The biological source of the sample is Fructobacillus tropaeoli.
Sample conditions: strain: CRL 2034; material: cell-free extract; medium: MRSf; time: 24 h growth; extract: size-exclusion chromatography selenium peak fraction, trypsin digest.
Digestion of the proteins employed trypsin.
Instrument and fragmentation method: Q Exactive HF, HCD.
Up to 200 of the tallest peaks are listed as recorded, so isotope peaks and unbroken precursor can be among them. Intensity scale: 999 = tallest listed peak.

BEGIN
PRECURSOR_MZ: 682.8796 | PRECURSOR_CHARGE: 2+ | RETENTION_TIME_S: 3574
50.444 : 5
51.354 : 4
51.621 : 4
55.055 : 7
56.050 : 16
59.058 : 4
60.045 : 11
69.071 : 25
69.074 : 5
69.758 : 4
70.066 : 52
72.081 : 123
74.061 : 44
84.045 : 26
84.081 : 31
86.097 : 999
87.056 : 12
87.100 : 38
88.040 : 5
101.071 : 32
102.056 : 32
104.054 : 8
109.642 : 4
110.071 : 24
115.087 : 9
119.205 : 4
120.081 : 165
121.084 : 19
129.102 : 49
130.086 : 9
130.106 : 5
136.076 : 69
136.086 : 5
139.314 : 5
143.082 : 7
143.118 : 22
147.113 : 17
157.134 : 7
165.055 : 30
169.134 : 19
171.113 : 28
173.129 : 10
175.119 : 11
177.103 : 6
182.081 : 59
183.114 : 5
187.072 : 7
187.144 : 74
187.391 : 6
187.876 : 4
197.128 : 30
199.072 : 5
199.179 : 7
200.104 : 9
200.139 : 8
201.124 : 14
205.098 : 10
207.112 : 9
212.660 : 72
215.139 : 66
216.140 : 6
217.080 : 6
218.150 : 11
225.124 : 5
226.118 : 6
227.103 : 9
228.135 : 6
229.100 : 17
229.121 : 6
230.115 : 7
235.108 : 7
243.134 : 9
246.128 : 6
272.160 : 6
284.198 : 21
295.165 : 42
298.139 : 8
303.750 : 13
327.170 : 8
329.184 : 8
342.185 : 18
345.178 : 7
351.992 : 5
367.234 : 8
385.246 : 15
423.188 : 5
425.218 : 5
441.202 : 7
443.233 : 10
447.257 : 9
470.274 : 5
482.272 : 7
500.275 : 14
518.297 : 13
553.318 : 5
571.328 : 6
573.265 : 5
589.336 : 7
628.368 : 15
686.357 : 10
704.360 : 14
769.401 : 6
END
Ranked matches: {"LGITDKPMITIY": "more likely than not"}
Neutral mass: 1363.745 Da
Fragment annotation: 182.08: y1 | 295.17: y2 | 171.11: b2 | 284.20: b3 | 385.25: b4 | 500.28: b5 | 628.37: b6 | 367.23: b4-H2O | 143.12: a2 | 187.14: internal IT-CO | 197.13: internal IT-H2O | 215.14: internal IT | 229.10: internal PM | 272.16: internal GIT | 342.19: internal PMI | 345.18: internal TDK | 443.23: internal PMIT | 70.07: imm. P | 74.06: imm. T | 84.08: imm. K-NH3 | 86.10: imm. L/I | 88.04: imm. D | 104.05: imm. M | 136.08: imm. Y | 87.10: imm. L/I 13C | 216.14: internal IT 13C